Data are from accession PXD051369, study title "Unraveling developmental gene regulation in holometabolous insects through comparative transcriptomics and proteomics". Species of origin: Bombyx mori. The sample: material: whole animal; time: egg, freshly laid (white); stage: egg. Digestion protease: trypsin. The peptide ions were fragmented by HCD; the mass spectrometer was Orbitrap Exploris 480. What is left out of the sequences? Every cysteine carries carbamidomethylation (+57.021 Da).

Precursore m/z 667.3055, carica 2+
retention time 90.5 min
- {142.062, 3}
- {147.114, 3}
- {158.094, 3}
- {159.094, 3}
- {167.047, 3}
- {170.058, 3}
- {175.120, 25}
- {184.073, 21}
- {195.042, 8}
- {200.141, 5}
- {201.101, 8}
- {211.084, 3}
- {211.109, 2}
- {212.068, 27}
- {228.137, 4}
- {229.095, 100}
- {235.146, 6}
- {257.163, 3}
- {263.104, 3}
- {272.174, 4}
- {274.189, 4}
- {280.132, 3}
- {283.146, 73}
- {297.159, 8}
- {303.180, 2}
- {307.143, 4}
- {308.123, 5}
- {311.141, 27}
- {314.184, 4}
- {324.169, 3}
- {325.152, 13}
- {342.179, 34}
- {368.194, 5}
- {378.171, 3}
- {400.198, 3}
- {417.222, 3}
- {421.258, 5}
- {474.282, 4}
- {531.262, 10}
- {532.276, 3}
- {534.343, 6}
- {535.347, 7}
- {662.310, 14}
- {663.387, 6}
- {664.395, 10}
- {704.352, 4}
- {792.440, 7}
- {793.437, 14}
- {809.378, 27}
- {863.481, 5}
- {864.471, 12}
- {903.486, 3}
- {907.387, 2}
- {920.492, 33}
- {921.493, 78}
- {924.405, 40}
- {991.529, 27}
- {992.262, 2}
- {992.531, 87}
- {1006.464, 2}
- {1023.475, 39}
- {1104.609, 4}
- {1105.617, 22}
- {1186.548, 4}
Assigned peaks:
175.120 → y(1) +R
303.180 → y(2) +Q
417.222 → y(3) +N
531.262 → y(4) +N
662.310 → y(5) +M
809.378 → y(6) +F
924.405 → y(7) +D
1023.475 → y(8) +V
1186.548 → y(9) +Y
311.141 → b(2) +FY
158.094 → y(1)-17
400.198 → y(3)-17
907.387 → y(7)-17
283.146 → a(2)
378.171 → YVD internal
Call: FYVDFMNNQR
How sure: confident, 99%
Molecular formula: C60H84N16O17S | Theoretical neutral mass: 1332.5921 Da | Share of listed intensity explained: 30% | Backbone bonds with an ion: 9 of 9 | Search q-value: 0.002 | Neutral mass: 1332.596 Da | Residues the ladder does not order: none